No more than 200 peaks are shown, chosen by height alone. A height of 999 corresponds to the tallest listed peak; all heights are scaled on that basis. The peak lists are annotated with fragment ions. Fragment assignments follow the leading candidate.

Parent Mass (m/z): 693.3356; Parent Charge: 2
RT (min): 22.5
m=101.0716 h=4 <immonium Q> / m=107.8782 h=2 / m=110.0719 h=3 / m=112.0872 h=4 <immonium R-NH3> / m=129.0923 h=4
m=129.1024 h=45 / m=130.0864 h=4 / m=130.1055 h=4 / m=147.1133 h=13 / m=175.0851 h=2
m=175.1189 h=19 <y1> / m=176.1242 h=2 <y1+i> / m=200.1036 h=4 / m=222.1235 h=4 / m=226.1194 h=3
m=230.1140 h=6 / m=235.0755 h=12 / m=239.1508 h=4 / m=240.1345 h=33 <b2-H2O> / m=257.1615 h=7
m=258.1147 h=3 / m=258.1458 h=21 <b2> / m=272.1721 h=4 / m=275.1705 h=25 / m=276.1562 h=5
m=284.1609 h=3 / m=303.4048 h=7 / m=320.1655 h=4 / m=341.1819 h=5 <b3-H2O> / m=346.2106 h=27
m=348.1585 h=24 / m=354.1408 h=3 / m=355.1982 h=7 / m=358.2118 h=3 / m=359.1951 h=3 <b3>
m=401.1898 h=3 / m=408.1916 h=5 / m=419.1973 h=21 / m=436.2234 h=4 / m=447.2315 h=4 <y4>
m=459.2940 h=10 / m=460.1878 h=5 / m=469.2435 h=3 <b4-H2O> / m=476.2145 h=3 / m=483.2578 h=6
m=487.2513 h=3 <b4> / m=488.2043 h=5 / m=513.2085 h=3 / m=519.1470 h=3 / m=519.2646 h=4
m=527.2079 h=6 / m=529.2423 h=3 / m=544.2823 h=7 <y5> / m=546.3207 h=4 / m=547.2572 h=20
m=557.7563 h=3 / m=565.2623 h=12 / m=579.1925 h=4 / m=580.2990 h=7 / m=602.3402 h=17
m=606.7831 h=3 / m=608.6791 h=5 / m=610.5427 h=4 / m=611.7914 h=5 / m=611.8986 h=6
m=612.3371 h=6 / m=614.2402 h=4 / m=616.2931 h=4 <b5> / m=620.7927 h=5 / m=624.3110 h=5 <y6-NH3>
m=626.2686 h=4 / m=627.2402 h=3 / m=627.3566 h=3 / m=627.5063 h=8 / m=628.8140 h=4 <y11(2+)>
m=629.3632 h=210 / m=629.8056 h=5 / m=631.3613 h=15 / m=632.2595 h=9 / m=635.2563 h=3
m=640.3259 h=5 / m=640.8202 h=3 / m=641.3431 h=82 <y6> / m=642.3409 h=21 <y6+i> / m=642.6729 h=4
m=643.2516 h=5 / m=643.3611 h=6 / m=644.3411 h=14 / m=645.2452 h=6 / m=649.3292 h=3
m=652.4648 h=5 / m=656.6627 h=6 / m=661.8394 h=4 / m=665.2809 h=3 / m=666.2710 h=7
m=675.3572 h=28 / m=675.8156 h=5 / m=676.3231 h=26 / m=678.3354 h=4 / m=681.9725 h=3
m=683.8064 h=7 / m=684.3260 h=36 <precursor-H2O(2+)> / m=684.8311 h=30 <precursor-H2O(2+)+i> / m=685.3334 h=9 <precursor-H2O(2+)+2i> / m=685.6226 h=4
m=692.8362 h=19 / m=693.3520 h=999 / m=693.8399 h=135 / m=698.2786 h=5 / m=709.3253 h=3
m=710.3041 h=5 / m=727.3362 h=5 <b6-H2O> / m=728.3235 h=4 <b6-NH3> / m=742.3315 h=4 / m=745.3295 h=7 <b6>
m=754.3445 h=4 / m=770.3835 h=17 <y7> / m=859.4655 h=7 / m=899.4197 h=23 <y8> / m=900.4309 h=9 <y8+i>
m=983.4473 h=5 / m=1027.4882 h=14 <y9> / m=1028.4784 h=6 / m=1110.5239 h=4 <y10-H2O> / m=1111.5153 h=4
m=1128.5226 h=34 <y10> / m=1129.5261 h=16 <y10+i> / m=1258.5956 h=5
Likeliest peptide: EKTQEEPPGQSR, 0.99
Modified residues: none; Precursor error: -1.2 ppm; Share of listed intensity explained: 18%; Backbone bonds with an ion: 9 of 11; Protein: Unconventional myosin-XIX (MYO19, Q96H55); Position in protein: 577-588

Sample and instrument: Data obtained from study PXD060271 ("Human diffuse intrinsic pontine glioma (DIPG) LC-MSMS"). The specimen is from Homo sapiens. Protein digestion was performed with trypsin. Which instrument and fragmentation? Q Exactive HF and HCD.